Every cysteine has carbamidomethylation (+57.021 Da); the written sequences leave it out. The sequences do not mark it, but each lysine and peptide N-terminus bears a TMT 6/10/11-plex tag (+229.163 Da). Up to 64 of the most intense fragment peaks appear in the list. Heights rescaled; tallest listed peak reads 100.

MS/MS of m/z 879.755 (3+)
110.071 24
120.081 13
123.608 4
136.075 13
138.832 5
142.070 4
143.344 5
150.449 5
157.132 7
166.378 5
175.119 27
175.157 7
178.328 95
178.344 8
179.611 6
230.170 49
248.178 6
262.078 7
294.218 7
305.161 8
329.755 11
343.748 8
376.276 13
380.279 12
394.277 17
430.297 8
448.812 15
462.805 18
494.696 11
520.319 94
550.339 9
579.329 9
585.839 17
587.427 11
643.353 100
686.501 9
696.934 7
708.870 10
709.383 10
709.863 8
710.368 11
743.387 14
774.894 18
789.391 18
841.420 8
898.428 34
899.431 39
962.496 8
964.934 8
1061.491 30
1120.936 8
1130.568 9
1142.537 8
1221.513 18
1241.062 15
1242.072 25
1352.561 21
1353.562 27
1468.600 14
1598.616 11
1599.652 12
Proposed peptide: KVTHDMDMCYGMMGSLFR, 0.99
PTMs: only the fixed ones; Formula: C107[13C]8H183N27[15N]2O31S5; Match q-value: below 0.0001; Protein: Cytosolic purine 5'-nucleotidase (NT5C2, P49902); Residues: 425-442
Marked peaks: 175.119 y_1 | 579.329 y_5 | 710.368 y_6 | 841.420 y_7 | 898.428 y_8 | 1061.491 y_9 | 1221.513 y_10 | 1352.561 y_11 | 1598.616 y_13 | 587.427 b_1 | 294.218 b_1^2 | 686.501 b_2 | 343.748 b_2^2 | 394.277 b_3^2 | 462.805 b_4^2 | 520.319 b_5^2 | 585.839 b_6^2 | 643.353 b_7^2 | 708.870 b_8^2 | 305.161 y_2-17 | 110.071 imm H | 120.081 imm F | 136.075 imm Y | 230.170 intact tag | 899.431 y_8 iso1 | 1353.562 y_11 iso1

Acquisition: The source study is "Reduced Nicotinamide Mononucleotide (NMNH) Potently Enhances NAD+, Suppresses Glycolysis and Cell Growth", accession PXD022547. This sample is of Homo sapiens origin. Sample conditions: material: cultured cells. Proteins were cut into peptides with trypsin. Precursors were fragmented using HCD; instrument: Orbitrap Fusion Lumos.